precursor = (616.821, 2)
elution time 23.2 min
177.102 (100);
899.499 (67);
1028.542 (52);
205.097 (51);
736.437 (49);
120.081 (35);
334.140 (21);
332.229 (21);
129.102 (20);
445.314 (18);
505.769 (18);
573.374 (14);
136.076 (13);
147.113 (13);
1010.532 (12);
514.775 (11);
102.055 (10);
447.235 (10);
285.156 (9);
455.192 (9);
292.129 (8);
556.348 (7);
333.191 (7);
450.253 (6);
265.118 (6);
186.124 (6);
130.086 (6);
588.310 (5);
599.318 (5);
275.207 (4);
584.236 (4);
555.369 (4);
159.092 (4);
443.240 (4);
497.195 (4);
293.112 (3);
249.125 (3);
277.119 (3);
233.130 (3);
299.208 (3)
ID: GFEYYQIGKK (confidence 0.99)
Modifications: none; Formula: C59H85N13O16; Calculated mass: 1231.6237 Da; Matched intensity: 92%; Bond coverage: 9 of 9; Source protein: UDP-glucose 6-dehydrogenase (Celly_2639, F0R9W1); Protein positions: 433-442; Neutral mass: 1231.627 Da; Order not fixed by the main ion series: none
Ion assignments:
a2+: 177.102
y7+: 899.499
y8+: 1028.542
b2+: 205.097
y6+: 736.437
imm F: 120.081
b3+: 334.140
y3+: 332.229
y1-H2O+: 129.102
y4+: 445.314
y8-H2O++: 505.769
y5+: 573.374
imm Y: 136.076
y1+: 147.113
y8-H2O+: 1010.532
y8++: 514.775
imm E: 102.055
YYQ internal: 455.192
YQ internal: 292.129
y5-NH3+: 556.348
y7++: 450.253
EY-CO internal: 265.118
GK internal: 186.124
y1-NH3+: 130.086
y9++: 588.310
y2+: 275.207
EYYQ internal: 584.236
EY internal: 293.112
FE-CO internal: 249.125
FE internal: 277.119
IGK internal: 299.208

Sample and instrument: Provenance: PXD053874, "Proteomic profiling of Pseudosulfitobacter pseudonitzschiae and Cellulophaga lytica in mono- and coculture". Species listed for the study: Cellulophaga lytica and Pseudosulfitobacter pseudonitzschiae. The sample: material: cells from agar colonies; medium: RMAR agar (1.2% agar). The enzyme used for digestion was trypsin. Acquired on Orbitrap Exploris 480 with HCD.